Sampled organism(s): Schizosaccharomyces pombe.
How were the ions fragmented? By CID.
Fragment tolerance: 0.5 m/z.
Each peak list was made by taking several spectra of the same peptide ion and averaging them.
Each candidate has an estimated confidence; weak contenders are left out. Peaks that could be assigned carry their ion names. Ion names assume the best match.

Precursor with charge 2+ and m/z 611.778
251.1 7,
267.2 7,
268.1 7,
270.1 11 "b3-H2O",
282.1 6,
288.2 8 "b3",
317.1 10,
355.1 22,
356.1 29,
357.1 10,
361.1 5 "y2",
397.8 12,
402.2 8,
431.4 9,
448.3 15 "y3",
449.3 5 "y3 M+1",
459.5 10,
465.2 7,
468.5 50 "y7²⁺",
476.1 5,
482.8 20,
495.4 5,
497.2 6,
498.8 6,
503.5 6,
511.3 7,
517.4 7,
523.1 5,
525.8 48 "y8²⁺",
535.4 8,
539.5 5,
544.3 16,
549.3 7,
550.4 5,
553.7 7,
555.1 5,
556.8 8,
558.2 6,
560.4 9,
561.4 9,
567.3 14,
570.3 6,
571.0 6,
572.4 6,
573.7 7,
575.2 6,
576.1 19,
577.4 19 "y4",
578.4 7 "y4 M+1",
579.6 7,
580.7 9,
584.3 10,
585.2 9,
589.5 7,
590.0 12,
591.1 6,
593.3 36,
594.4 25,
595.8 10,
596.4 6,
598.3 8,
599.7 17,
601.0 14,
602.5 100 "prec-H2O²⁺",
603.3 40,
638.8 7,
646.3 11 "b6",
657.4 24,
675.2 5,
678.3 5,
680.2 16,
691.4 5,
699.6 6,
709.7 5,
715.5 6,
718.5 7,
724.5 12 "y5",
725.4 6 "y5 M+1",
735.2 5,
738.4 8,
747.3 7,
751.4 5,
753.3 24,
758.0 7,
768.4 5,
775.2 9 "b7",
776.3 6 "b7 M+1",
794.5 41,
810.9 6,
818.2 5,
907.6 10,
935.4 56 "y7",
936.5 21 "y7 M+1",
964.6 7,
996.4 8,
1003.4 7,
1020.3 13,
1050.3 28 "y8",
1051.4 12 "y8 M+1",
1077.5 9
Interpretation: ATDPNFESWR
Confidence: near certain, 99%
Modified residues: none
Elemental formula: C54H75N15O18
Calculated mass: 1221.5415 Da
Explained intensity: 34%
Protein match: Uncharacterized protein C577.11 (SPBC577.11, Q9USQ8)